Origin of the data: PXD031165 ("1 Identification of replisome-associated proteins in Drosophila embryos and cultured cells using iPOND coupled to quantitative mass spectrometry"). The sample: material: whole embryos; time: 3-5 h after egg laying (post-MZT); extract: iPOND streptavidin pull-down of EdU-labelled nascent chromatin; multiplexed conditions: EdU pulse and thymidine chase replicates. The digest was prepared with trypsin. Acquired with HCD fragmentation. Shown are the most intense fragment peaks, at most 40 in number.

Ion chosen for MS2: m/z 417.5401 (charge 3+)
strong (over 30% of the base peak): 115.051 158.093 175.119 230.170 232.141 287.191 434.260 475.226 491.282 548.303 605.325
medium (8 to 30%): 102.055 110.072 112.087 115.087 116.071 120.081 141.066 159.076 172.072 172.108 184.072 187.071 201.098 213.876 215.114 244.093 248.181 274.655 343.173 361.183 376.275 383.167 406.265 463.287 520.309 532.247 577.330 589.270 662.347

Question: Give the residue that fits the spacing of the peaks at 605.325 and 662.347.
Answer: Delta = 57.022; match: glycine (G) (residue mass 57.021).

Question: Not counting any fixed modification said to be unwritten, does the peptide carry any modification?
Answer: Yep: a TMT 6/10/11-plex tag on the N-terminus.

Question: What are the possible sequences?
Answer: (tmt)-GFGGGGGGGGEGR
Probability: 99%

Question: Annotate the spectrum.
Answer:
imm(E) 102.055
imm(R-17) 112.087
int GG 115.051
imm(F) 120.081
y_1-17 158.093
int GE-28 159.076
int GGG 172.072
y_1 175.119
int GE 187.071
y_2-17 215.114
intact tag 230.170
y_2 232.141
int GGE 244.093
b_1 287.191
y_3-18 343.173
y_3 361.183
a_2 406.265
b_2 434.260
a_3 463.287
y_5 475.226
b_3 491.282
a_4 520.309
y_6 532.247
b_4 548.303
a_5 577.330
y_7 589.270
b_5 605.325
b_6 662.347

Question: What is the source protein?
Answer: ATP-dependent RNA helicase p62 (Rm62, P19109), residues 702 to 714.

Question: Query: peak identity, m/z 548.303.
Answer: The peak at m/z 548.303 is assigned to b_4, which represents the first 4 residues (GFGG), charge 1+.

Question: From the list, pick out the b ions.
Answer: b1, b2, b3, b4, b5 and b6.